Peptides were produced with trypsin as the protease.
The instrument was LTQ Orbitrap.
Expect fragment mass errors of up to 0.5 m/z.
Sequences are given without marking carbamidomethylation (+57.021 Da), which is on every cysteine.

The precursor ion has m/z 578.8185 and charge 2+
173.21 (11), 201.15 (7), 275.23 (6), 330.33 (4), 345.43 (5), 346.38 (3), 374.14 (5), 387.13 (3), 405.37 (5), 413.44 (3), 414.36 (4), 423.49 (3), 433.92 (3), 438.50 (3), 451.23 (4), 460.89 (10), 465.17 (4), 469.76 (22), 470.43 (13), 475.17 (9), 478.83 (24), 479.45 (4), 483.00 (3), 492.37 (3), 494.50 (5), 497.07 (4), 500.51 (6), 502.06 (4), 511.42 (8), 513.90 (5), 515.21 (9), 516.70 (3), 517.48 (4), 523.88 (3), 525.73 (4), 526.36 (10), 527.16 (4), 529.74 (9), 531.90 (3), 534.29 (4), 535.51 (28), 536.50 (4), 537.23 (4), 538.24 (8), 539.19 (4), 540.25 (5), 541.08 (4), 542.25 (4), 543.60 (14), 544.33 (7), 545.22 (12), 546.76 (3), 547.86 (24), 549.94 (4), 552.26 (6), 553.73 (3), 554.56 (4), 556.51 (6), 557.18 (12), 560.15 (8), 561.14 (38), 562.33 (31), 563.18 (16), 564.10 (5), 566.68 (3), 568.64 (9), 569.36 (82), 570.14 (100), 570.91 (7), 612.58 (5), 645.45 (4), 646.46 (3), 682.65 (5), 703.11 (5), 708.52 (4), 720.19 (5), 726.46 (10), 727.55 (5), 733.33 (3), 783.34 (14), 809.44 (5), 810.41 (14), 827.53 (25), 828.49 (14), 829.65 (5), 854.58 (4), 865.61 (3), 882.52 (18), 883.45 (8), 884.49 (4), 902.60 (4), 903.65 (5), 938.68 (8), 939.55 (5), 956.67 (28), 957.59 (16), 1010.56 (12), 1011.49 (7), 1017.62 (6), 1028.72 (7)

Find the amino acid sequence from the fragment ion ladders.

Precursor (2+) at m/z 578.8185: neutral mass 1155.622 Da.

y series, C-terminal end first, starting from the mass of water plus a proton (19.018):
y2 275.23: +256.21 = a gap consistent with K/Q + K/Q
y4 511.42: +236.19 = a gap that may be H + V (this step gives no order)
y6 726.46: +215.04 = a gap that may be K/Q + S, or N + T (this step gives no order)
y7 827.53: +101.07 = T
y8 956.67: +129.14 = E
Intact peptide (MH+) less the final y ion: 199.96 = a gap that may be A + E, or L/I + S, or T + V (this step gives no order)

The b series goes from the N-terminus, and its starting value is a proton (1.007):
b2 201.15: +200.14 = a gap that may be A + E, or L/I + S, or T + V (this step gives no order)
b3 330.33: +129.18 = E
b5 545.22: +214.89 = a gap that may be K/Q + S, or N + T (this step gives no order)
b7 783.34: +238.12 = a gap that may be H + T (this step gives no order)
b8 882.52: +99.18 = V
b9 1010.56: +128.04 = K/Q
From the last b ion up to MH+ less water: 128.06 = K/Q

The complement of y 726.46 lies 114.04 from b 545.22: N
The complement of y 511.42 lies 101.00 from b 545.22: T
The complement of y 511.42 lies 137.12 from b 783.34: H

Partial sequence: {200.14}ETNTHV(K/Q)(K/Q).

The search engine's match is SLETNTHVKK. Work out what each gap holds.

SL weighs 200.116, for the gap of 200.14.
The peptide's calculated mass is 1155.625 Da.

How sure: near certain, 99%
Marked peaks: 570.14 prec-H2O^2, 956.67 y8, 535.51 y9^2, 827.53 y7, 478.83 y8^2, 882.52 b8, 957.59 y8 M+1, 810.41 y7-NH3, 828.49 y7 M+1, 783.34 b7, 545.22 b5, 1010.56 b9, 173.21 a2, 726.46 y6, 511.42 y4, 883.45 b8 M+1, 201.15 b2, 1011.49 b9 M+1, 275.23 y2, 727.55 y6 M+1, 330.33 b3, 708.52 y6-H2O